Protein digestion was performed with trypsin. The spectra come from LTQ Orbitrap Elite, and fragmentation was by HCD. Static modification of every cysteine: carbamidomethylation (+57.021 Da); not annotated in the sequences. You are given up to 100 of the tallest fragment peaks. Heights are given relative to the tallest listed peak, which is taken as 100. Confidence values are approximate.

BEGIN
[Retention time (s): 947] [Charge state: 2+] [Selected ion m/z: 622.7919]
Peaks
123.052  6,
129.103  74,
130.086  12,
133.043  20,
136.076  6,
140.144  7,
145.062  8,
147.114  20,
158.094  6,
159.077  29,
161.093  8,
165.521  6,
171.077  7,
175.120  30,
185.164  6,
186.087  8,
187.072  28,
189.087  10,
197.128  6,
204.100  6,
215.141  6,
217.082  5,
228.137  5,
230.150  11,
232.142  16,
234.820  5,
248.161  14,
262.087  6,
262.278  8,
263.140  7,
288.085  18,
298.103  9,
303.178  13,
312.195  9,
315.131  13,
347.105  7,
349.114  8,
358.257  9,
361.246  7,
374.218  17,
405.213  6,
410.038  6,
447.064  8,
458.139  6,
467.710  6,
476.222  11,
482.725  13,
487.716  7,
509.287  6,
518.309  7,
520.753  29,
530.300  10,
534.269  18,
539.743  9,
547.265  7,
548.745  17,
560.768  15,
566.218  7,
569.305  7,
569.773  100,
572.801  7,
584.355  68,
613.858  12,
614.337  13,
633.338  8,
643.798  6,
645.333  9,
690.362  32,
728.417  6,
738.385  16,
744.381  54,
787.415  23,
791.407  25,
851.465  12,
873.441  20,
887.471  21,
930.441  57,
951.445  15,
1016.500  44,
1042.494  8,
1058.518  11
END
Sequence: GEQGECPIAAGR
Posterior probability: 90%
Modified residues: only the fixed ones
Formula: C49H81N17O19S
Calculated monoisotopic mass: 1243.5615 Da
Matched intensity: 34%
Bond coverage: 9 of 11
Stretches of unproven order: G1-E2, P7-I8
Identified fragments:
* 175.120 = y1
* 232.142 = y2
* 303.178 = y3
* 374.218 = y4
* 584.355 = y6
* 744.381 = y7
* 873.441 = y8
* 930.441 = y9
* 1058.518 = y10
* 187.072 = b2
* 315.131 = b3
* 158.094 = y1-NH3
* 520.753 = y10-H2O^2+
* 298.103 = b3-NH3
* 159.077 = a2
* 347.105 = internal GEC
* 133.043 = imm. C(cam)